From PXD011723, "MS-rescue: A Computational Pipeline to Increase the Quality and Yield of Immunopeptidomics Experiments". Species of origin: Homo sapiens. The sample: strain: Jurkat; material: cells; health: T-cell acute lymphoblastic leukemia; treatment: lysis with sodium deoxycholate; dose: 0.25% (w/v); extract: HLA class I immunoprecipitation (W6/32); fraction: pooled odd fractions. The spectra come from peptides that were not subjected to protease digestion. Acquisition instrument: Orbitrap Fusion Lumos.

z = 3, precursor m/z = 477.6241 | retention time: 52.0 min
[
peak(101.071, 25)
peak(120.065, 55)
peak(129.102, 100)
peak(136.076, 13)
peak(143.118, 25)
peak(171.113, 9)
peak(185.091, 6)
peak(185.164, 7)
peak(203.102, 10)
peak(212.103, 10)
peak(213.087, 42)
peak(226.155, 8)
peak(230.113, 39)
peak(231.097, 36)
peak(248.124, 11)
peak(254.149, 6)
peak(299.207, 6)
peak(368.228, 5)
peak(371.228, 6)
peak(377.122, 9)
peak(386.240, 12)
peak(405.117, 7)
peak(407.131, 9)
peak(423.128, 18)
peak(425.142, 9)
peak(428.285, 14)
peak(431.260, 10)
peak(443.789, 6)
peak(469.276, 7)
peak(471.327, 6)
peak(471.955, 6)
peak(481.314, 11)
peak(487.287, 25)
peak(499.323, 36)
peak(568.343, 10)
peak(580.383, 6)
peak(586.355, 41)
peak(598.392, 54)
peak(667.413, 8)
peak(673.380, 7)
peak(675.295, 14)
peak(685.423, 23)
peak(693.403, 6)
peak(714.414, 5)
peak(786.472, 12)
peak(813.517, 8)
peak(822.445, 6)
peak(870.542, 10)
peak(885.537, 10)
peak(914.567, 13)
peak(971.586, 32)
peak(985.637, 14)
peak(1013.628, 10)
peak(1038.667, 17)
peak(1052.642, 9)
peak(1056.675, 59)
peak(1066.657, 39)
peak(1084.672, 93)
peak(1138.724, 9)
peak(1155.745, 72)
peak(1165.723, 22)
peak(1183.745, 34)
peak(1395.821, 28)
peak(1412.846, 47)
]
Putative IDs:
1. GLKSLVSKGTLVQT | tentative, 50%
2. GIKSLVSKGTLVQT | tentative, 50%
Mass alone cannot separate the I and L versions.
Fragment matches (first sequence):
| m/z | ion |
|---|---|
| 101.07 | imm(Q) |
| 120.07 | y1 |
| 143.12 | a2 |
| 171.11 | b2 |
| 230.11 | y2-18 |
| 231.10 | y2-17 |
| 248.12 | y2 |
| 299.21 | b3 |
| 368.23 | b4-18 |
| 371.23 | GTLV internal |
| 386.24 | b4 |
| 428.29 | KSLV internal |
| 471.33 | a5 |
| 481.31 | b5-18 |
| 499.32 | b5 |
| 580.38 | b6-18 |
| 598.39 | b6 |
| 667.41 | b7-18 |
| 685.42 | b7 |
| 813.52 | b8 |
| 870.54 | b9 |
| 971.59 | b10 |
| 1056.68 | a11 |
| 1066.66 | b11-18 |
| 1084.67 | b11 |
| 1155.75 | a12 |
| 1165.72 | b12-18 |
| 1183.75 | b12 |